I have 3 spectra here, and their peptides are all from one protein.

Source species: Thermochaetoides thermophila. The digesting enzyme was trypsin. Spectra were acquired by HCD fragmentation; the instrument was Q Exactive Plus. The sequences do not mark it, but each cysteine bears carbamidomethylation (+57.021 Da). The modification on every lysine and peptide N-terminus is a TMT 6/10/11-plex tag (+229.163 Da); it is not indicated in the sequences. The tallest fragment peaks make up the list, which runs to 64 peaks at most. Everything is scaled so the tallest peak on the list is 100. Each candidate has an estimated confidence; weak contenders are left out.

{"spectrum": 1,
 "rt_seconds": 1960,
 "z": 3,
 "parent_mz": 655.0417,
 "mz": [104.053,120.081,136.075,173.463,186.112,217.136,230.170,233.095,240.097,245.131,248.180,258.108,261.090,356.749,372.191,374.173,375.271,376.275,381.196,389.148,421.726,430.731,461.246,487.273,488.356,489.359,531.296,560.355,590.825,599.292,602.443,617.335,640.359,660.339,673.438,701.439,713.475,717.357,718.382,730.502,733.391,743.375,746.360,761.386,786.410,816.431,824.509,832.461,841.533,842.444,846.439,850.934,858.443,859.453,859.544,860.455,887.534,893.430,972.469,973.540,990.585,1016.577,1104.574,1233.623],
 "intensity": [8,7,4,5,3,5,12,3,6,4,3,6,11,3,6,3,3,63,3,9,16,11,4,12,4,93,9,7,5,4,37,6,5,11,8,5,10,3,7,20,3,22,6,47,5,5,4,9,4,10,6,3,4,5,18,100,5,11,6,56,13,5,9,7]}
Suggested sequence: SVDETVIMEQLIK [almost certain]
Fragment matches: immonium M 104.053, int IM-CO 217.136, whole tag 230.170, int ME-CO 233.095, int EQ-H2O 240.097, int IM 245.131, int EQ 258.108, int ME 261.090, int IME 374.173, y1 376.275, int MEQ 389.148, y2 489.359, b3 531.296, y3 602.443, b4 660.339, y4-NH3 713.475, y4 730.502, a5 733.391, b5-H2O 743.375, b5 761.386, a6 832.461, y5-H2O 841.533, b6-H2O 842.444, y5 859.544, b6 860.455, b7 973.540, y6 990.585, b8 1104.574, b9 1233.623

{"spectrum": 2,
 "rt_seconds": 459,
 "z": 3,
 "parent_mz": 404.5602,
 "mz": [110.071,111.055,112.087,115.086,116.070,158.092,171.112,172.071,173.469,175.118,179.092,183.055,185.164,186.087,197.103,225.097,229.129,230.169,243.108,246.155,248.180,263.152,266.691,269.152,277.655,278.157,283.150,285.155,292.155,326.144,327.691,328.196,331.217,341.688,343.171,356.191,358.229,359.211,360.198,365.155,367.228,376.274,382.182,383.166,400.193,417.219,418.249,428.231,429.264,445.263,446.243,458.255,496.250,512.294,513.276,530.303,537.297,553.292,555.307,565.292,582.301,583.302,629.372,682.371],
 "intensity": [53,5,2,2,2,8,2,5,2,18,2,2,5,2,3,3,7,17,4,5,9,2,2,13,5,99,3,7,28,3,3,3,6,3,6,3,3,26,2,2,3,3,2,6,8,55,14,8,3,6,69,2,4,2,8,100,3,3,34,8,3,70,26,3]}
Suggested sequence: ESHVLGNAR [almost certain]
Fragment matches: immonium H 110.071, immonium R-NH3 112.087, y1-NH3 158.092, int LG 171.112, int GN 172.071, y1 175.118, int NA 186.087, int SH-CO 197.103, int SH 225.097, y2-NH3 229.129, whole tag 230.169, int GNA 243.108, y2 246.155, b3-H2O^2 283.150, int LGN 285.155, b3^2 292.155, a1 331.217, b4^2 341.688, y3-NH3 343.171, int LGNA 356.191, b1 359.211, y3 360.198, y4-NH3 400.193, y4 417.219, a2 418.249, b2-H2O 428.231, b2 446.243, y5-NH3 513.276, y5 530.303, a3 555.307, b3-H2O 565.292, b3 583.302, y6 629.372, b4 682.371

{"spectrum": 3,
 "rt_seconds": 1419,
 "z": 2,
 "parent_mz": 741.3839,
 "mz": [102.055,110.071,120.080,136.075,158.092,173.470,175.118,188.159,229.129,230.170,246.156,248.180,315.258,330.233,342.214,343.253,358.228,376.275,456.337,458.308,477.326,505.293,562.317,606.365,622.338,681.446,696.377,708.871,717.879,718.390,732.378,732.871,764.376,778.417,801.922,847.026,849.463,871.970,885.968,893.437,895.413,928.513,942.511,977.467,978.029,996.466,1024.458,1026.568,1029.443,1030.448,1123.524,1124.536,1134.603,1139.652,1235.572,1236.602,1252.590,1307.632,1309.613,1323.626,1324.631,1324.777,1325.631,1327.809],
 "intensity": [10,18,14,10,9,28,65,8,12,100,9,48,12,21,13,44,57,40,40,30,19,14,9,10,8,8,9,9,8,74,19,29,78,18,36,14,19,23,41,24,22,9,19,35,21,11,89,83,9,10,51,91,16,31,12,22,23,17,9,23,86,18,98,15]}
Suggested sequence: QFGSDMEVLAR [almost certain]
Fragment matches: immonium E 102.055, immonium F 120.080, y1-NH3 158.092, y1 175.118, y2-NH3 229.129, whole tag 230.170, y2 246.156, a1 330.233, y3-NH3 342.214, b1 358.228, y4 458.308, b2 505.293, b3 562.317, y6 718.390, prec-H2O^2 732.378, prec-NH3^2 732.871, b5 764.376, b6 895.413, y9 977.467, a7 996.466, b7 1024.458, b8 1123.524, y10 1124.536, b9 1236.602

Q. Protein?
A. Helicase-like protein (CTHT_0012690, G0S184, Chaetomium thermophilum).

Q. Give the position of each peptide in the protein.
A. SVDETVIMEQLIK (159-171), ESHVLGNAR (592-600), QFGSDMEVLAR (863-873).

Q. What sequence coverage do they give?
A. 33 of 912 residues; coverage 4%.